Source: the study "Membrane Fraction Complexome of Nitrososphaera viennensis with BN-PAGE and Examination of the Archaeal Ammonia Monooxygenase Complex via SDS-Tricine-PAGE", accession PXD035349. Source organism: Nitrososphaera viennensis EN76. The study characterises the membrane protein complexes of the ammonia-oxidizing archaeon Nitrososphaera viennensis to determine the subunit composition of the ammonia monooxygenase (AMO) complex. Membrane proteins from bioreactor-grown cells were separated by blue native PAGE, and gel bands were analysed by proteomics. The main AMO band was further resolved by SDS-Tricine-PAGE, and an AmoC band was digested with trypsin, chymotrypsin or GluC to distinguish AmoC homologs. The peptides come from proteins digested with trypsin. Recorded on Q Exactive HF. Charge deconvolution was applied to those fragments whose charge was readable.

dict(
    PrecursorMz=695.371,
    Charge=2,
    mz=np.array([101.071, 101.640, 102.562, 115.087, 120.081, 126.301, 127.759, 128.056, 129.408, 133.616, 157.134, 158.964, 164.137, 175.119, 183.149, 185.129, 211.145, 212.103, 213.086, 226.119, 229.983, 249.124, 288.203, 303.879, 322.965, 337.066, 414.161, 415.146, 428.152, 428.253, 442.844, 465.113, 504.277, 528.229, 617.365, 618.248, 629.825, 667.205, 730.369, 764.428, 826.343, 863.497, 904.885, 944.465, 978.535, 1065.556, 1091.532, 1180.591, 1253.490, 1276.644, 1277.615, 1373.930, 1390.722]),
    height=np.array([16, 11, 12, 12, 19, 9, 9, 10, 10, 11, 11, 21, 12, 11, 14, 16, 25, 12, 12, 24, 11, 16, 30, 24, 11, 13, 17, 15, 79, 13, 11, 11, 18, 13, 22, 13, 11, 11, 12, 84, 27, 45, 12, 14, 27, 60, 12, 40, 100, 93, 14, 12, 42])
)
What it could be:
  LPNSDVFLSEIR	almost certain
Chemical formula: C62H100N16O20
Matched intensity: 39%
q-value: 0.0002
Organism: Nitrososphaera viennensis
Precursor neutral mass: 1388.727 Da
Order not shown by the fragments: S9-E10
Marked peaks: {"175.119": "y1", "288.203": "y2", "504.277": "y4", "617.365": "y5", "764.428": "y6", "863.497": "y7", "978.535": "y8", "1065.556": "y9", "1276.644": "y11", "211.145": "b2", "629.825": "y11-H2O²⁺", "183.149": "a2", "414.161": "int PNSD", "120.081": "immonium F"}